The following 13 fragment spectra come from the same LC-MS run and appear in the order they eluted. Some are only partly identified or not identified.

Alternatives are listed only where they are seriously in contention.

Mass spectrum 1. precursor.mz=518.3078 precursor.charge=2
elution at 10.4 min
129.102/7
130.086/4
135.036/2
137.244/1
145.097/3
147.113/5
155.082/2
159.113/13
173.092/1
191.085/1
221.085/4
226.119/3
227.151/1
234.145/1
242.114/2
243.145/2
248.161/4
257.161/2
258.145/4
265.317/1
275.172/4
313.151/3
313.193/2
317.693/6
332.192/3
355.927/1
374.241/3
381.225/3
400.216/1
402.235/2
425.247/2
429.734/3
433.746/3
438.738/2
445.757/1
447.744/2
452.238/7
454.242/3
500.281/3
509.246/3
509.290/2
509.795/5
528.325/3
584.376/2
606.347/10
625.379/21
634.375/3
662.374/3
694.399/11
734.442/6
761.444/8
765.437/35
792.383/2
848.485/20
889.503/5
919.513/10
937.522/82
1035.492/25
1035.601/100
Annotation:
y1: 147.113
y2: 275.172
y3: 374.241
y5: 584.376
b4: 452.238
b6: 662.374
b7: 761.444
b7(2+): 381.225
b8: 889.503
y1-H2O: 129.102
y1-NH3: 130.086
y2-H2O: 257.161
y2-NH3: 258.145
precursor-NH3(2+): 509.795
precursor: 1035.601
First choice: RASHPIVQK
Estimated confidence: high, 90%
Precursor mass error: +2.4 ppm | Bond coverage: 4 of 8 | Protein match: Midasin (MDN1, Q9NU22)
Looks chimeric with: SVNKASTVTK (2+, m/z 517.80): y2 248.161, b5 500.281, y6 606.347, y7 734.442, y8 848.485

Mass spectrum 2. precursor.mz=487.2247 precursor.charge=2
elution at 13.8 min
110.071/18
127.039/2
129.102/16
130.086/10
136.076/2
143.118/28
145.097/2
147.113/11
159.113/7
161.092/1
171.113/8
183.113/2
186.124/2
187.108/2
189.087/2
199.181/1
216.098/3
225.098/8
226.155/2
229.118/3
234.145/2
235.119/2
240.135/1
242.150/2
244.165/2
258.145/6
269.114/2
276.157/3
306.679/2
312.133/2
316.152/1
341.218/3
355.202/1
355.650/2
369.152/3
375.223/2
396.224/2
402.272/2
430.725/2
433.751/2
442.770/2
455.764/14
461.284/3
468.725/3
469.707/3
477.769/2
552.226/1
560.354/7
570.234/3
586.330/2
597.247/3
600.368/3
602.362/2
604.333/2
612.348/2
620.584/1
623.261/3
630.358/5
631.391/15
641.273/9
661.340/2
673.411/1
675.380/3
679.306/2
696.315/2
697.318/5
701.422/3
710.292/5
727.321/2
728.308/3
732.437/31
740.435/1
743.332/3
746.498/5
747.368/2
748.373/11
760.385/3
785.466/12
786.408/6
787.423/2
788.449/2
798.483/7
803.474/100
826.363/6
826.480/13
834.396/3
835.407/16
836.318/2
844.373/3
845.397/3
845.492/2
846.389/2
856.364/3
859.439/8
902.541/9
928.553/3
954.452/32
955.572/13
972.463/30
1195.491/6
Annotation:
b2: 235.119
b5: 570.234
b6: 641.273
b7: 728.308
b8: 856.364
y2-NH3: 229.118
y3-NH3: 316.152
b5-H2O: 552.226
b6-H2O: 623.261
b6-H2O(2+): 312.133
b7-H2O: 710.292
b7-H2O(2+): 355.650
Imm-H: 110.071
First choice: HPM(+15.99)STASQV
Estimated confidence: high, 90%
Precursor mass error: +1.4 ppm | Bond coverage: 5 of 8 | Protein match: Phosphatidylinositol-binding clathrin assembly protein (PICALM, Q13492)
Looks chimeric with: HSSGPMVEK (2+, m/z 486.24): y1 147.113, b2 225.098, y2 276.157, b4 369.152, y3 375.223, b6 597.247, b7 696.315, y7 747.368

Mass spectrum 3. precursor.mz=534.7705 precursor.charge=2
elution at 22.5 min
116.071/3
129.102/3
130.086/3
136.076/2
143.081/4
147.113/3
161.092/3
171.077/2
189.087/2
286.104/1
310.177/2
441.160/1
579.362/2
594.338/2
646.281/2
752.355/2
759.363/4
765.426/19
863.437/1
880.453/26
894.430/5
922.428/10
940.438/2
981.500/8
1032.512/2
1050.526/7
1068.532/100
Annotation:
y1: 147.113
y2: 310.177
y4: 579.362
y6: 765.426
y7: 880.453
y8: 981.500
b2: 189.087
b6: 646.281
b7: 759.363
b8: 922.428
y1-H2O: 129.102
y1-NH3: 130.086
b2-H2O: 171.077
b3-H2O: 286.104
a2: 161.092
a8: 894.430
precursor: 1068.532
Imm-Y: 136.076
First choice: STDGERLYK
Estimated confidence: very high, 99%
Precursor mass error: +1.6 ppm | Bond coverage: 7 of 8 | Protein match: Nuclear factor 1 X-type (NFIX, Q14938)

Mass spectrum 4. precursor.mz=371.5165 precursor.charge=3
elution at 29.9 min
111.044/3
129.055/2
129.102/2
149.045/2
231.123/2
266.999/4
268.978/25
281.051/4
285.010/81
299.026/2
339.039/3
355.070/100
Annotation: none made
First choice: SQDVEHERL
Estimated confidence: low, 60%

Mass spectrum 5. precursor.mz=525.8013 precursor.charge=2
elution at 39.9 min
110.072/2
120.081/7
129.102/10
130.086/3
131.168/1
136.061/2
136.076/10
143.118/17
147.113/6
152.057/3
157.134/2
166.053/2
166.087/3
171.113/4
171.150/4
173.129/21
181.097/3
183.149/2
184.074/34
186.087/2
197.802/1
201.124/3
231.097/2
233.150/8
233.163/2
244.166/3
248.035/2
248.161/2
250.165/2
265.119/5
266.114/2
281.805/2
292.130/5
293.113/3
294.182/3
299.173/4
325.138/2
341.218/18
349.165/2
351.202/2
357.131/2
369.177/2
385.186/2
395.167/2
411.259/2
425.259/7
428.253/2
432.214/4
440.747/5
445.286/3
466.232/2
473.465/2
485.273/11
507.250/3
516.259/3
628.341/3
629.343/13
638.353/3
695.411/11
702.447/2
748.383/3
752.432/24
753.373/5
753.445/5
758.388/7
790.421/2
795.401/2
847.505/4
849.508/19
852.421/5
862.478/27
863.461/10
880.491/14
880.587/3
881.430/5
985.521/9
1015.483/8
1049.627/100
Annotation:
y1: 147.113
y2: 244.166
y3: 341.218
y4: 428.253
y5: 485.273
y7: 695.411
y8: 752.432
y9: 880.491
y9(2+): 440.747
b2: 171.113
b3: 299.173
y1-H2O: 129.102
y1-NH3: 130.086
y9-H2O: 862.478
y9-NH3: 863.461
a2: 143.118
First choice: AVQGPLGSPPK
Estimated confidence: very high, 99%
Precursor mass error: +1.0 ppm | Bond coverage: 8 of 10 | Protein match: Plectin (PLEC, Q15149)

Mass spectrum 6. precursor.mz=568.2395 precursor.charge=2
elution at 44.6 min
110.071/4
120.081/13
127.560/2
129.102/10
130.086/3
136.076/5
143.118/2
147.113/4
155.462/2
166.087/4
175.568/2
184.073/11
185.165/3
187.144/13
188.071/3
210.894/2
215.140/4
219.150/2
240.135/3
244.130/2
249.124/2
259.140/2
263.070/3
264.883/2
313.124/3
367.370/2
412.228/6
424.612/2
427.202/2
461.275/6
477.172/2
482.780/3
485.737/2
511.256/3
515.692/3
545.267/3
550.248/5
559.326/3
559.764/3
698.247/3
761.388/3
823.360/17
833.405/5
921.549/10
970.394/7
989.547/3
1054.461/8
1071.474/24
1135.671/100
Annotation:
y1: 166.087
y2: 313.124
b5: 545.267
b7: 823.360
b8: 970.394
y2-CH4SO: 249.124
b2-NH3: 240.135
Imm-F: 120.081
Imm-Y: 136.076
First choice: KQSNSYDM(+15.99)F
Estimated confidence: high, 90%
Precursor mass error: -0.6 ppm | Bond coverage: 3 of 8 | Protein match: Aspartate--tRNA ligase, cytoplasmic (DARS1, P14868)

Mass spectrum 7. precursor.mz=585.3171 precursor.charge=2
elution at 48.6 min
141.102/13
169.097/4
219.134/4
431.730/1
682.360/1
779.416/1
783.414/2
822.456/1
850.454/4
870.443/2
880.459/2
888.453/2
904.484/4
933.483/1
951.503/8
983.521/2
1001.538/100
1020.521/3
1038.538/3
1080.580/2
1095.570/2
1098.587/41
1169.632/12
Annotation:
y2: 219.134
y9: 904.484
y10: 1001.538
y11: 1098.587
b2: 169.097
b9: 850.454
b10: 951.503
b11: 1038.538
y10-H2O: 983.521
y11-H2O: 1080.580
b10-H2O: 933.483
b11-H2O: 1020.521
a2: 141.102
a9: 822.456
precursor: 1169.632
First choice: APPGGRSNITSL
Estimated confidence: very high, 99%
Precursor mass error: -0.3 ppm | Bond coverage: 6 of 11

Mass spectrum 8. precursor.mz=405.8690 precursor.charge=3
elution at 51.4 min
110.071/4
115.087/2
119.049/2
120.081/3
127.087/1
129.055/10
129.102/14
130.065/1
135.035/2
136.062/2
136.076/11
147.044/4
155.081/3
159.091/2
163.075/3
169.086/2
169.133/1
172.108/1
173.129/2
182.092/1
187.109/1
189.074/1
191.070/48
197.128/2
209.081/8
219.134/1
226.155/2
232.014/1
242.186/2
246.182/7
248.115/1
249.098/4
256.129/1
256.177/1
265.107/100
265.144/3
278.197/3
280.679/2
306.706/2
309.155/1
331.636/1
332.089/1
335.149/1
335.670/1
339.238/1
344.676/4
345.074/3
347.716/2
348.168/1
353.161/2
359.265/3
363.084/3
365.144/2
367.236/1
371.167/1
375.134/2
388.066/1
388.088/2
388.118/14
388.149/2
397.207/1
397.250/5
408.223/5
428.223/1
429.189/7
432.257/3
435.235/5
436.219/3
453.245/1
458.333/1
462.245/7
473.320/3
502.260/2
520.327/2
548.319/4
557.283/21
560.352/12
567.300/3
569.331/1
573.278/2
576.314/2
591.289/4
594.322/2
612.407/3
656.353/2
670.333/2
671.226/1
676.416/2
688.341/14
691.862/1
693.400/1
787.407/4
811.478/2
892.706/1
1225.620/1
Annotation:
y3: 462.245
y4: 591.289
y5: 688.341
y5(2+): 344.676
y6: 787.407
b3: 429.189
y4-H2O: 573.278
y5-H2O: 670.333
y5-H2O(2+): 335.670
Imm-H: 110.071
Imm-Y: 136.076
Imm-W: 159.091
First choice: YQHVPETRW
Estimated confidence: high, 90%
Precursor mass error: +1.6 ppm | Bond coverage: 4 of 8 | Protein match: Histone deacetylase 11 (HDAC11, Q96DB2)

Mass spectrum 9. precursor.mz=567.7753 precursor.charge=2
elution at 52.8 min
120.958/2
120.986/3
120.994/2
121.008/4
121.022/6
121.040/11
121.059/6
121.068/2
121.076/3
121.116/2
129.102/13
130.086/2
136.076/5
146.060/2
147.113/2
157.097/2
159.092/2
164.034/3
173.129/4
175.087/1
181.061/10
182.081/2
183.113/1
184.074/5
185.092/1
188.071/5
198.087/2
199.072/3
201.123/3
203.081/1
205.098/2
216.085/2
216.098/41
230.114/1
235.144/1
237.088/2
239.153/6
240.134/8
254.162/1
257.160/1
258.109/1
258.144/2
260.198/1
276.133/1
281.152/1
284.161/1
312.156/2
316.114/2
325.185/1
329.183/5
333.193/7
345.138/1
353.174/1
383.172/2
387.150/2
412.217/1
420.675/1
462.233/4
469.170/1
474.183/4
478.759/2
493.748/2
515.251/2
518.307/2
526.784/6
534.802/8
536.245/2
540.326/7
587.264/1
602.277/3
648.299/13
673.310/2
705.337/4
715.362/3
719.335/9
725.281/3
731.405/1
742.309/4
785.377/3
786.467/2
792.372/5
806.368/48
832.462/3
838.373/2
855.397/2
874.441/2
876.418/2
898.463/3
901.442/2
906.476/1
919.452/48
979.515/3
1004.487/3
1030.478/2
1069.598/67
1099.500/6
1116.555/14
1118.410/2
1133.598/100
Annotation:
y1: 205.098
y2: 333.193
y3: 462.233
y5: 648.299
y6: 719.335
y7: 806.368
y8: 919.452
b2: 216.098
b3: 329.183
b7: 673.310
y8-H2O: 901.442
y9-NH3: 1030.478
y9-H2O(2+): 515.251
b2-H2O: 198.087
b2-NH3: 199.072
b3-NH3: 312.156
internal AGE: 258.109
internal GEE: 316.114
internal SAGE: 345.138
internal AGEE: 387.150
Imm-W: 159.092
First choice: SQISAGEEKW
Estimated confidence: very high, 99%
Precursor mass error: +0.7 ppm | Bond coverage: 7 of 9 | Protein match: Protein LYRIC (MTDH, Q86UE4)

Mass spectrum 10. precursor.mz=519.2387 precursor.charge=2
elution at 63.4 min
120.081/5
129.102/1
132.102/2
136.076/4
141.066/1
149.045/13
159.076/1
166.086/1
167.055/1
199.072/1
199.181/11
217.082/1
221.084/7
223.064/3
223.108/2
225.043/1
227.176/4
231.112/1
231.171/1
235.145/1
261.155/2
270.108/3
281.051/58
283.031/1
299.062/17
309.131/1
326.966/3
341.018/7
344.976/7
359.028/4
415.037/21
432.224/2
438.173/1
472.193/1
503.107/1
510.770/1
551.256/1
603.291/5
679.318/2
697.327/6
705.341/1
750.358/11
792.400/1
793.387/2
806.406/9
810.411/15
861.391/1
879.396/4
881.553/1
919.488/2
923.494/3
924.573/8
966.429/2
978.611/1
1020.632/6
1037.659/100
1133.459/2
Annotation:
y1: 132.102
y3: 432.224
y5: 603.291
y6: 750.358
y7: 879.396
y8: 966.429
b2: 159.076
y7-H2O: 861.391
b2-H2O: 141.066
b3-H2O: 270.108
Imm-F: 120.081
Imm-Y: 136.076
First choice: ASEFGNHYL
Estimated confidence: high, 90%
Precursor mass error: +1.4 ppm | Bond coverage: 6 of 8 | Protein match: Splicing factor 3B subunit 3 (SF3B3, Q15393)

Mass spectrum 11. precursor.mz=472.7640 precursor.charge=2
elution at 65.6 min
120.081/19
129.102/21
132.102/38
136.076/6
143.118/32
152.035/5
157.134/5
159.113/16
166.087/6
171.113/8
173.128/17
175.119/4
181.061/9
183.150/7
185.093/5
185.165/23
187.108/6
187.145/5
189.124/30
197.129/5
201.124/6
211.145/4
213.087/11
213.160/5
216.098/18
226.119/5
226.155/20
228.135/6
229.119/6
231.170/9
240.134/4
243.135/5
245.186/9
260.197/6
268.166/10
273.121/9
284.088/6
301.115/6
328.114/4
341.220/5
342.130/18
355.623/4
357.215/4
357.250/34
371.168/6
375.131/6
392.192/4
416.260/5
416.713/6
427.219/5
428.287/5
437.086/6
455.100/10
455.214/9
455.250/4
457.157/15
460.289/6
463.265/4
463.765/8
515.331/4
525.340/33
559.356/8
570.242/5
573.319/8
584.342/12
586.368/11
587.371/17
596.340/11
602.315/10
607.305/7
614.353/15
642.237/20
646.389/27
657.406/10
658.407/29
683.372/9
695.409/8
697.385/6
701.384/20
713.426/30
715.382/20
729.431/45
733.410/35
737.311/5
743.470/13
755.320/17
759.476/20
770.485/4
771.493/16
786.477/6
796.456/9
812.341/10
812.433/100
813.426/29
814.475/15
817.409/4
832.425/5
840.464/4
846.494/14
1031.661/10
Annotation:
y1: 132.102
y2: 260.197
y3: 357.250
y4: 428.287
y5: 525.340
y7: 729.431
b2: 216.098
b3: 273.121
b8: 813.426
y8-NH3: 840.464
Imm-F: 120.081
First choice: SQGFPAPKI
Estimated confidence: very high, 99%
Precursor mass error: +0.8 ppm | Bond coverage: 7 of 8 | Protein match: Vascular cell adhesion protein 1 (VCAM1, P19320)
Looks chimeric with: ATLAAVLQR (2+, m/z 471.79): y1 175.119, b4 357.215, y3 416.260, y4 515.331, y5 586.368, y6 657.406, y7 770.485

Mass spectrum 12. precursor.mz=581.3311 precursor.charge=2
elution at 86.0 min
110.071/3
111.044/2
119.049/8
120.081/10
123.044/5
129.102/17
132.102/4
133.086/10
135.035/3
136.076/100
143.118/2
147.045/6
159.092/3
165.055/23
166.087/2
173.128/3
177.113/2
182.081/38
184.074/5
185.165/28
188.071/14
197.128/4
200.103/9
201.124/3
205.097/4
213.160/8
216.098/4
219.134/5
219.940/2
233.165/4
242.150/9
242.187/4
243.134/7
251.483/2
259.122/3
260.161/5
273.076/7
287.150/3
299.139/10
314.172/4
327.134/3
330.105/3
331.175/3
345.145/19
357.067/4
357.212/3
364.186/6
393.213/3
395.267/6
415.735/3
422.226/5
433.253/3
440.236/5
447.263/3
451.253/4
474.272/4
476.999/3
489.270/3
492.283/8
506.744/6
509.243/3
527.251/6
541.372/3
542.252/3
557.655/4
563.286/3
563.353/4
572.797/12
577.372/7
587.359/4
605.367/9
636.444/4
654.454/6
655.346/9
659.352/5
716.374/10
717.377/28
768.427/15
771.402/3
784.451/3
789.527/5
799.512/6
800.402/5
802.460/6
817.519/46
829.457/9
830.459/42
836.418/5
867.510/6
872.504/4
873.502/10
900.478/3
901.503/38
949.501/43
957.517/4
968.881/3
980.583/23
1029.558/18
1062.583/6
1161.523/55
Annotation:
y1: 182.081
y2: 345.145
y6: 836.418
y7: 949.501
y8: 1062.583
b2: 213.160
b5: 541.372
b6: 654.454
b7: 817.519
b8: 980.583
y2-H2O: 327.134
b6-H2O: 636.444
b7-H2O: 799.512
a2: 185.165
a7: 789.527
internal SIY: 364.186
internal KSIY: 492.283
internal SIYY: 527.251
Imm-Y: 136.076
First choice: VILKSIYYY
Estimated confidence: very high, 99%
Precursor mass error: -0.4 ppm | Bond coverage: 7 of 8 | Protein match: Nucleosome assembly protein 1-like 3 (NAP1L3, Q99457)

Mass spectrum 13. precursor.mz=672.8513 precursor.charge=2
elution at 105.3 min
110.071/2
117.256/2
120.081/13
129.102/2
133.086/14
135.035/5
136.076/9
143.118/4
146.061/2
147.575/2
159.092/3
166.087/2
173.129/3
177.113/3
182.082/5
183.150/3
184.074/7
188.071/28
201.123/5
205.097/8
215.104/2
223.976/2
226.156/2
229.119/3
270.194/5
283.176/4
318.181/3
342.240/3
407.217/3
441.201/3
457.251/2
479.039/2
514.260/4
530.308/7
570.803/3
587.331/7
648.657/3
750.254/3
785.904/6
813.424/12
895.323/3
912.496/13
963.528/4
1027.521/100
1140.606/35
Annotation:
y1: 205.097
y2: 318.181
b2: 270.194
b4: 530.308
b5: 587.331
b7: 813.424
b7(2+): 407.217
b8: 912.496
b9: 1027.521
b9(2+): 514.260
b10: 1140.606
b10(2+): 570.803
internal EV-CO: 201.123
internal VD: 215.104
internal EV: 229.119
internal PEVD: 441.201
Imm-Y: 136.076
Imm-W: 159.092
First choice: RLPYGPEVDIW
Estimated confidence: very high, 99%
Precursor mass error: +0.5 ppm | Bond coverage: 7 of 10 | Protein match: Serine/threonine-protein kinase PAK 4 (PAK4, O96013)

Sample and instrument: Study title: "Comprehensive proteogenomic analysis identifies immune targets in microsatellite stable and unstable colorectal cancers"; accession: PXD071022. The sample was prepared from Homo sapiens. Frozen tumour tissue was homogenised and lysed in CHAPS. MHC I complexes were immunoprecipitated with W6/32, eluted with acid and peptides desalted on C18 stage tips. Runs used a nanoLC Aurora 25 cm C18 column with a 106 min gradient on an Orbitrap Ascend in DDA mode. Experimental condition: material: primary tumor tissue (colon); clinical group: gastrointestinal stromal tumor; extract: HLA class I peptides (W6/32 immunoprecipitation). A protease was not used on the sample before the peptides were measured. Recorded on Orbitrap Ascend.